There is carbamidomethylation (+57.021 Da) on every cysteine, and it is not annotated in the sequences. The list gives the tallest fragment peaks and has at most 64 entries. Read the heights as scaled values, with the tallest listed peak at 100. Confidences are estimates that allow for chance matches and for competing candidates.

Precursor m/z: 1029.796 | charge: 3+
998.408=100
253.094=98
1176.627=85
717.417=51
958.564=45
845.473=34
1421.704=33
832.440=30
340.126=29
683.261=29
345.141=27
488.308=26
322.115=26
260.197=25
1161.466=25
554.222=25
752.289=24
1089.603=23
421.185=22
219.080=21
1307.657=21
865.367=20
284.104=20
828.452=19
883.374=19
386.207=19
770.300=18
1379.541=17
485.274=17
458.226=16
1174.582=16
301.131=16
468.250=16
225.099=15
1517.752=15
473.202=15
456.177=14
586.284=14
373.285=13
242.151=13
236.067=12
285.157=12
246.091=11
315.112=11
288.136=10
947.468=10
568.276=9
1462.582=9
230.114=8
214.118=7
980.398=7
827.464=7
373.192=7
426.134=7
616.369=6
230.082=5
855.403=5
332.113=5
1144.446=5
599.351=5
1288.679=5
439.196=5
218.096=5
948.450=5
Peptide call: DHSVDESLDYM(ox)ATWNMSMLQTQDIIK, secure, 99%
Modified residues: oxidation on M11
Matched intensity: 80%
Species: Mus musculus
Stretches of unproven order: D1-H2, M11-A12, T13-W14, I25-K26
What each peak is:
mz,ion
218.096,internal NM-CO
219.080,internal M(ox)A
225.099,a2
230.114,internal QT
242.151,internal LQ
246.091,internal NM
253.094,b2
260.197,y2
288.136,internal TW
301.131,internal WN
322.115,b3-H2O
340.126,b3
345.141,internal TQD
373.192,internal MLQ
373.285,y3
421.185,b4-H2O
426.134,internal DYM(ox)
439.196,b4
458.226,internal TQDI
473.202,internal QTQD
488.308,y4
554.222,b5
599.351,y5-NH3
616.369,y5
683.261,b6
717.417,y6
752.289,b7-H2O
770.300,b7
827.464,y7-H2O
828.452,y7-NH3
845.473,y7
865.367,b8-H2O
883.374,b8
958.564,y8
980.398,b9-H2O
998.408,b9
1089.603,y9
1161.466,b10
1176.627,y10
1307.657,y11
1379.541,b12
1421.704,y12
1462.582,b13-H2O

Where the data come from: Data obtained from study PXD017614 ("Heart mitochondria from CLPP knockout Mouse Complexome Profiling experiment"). The sample was obtained from Mus musculus. Conditions of this sample: material: heart mitochondria; extract: digitonin, BN-PAGE gel slices. Proteins were cut into peptides with trypsin. Note that the instrument was Q Exactive. Fragment peaks have been charge-reduced to 1+ wherever their charge could be determined.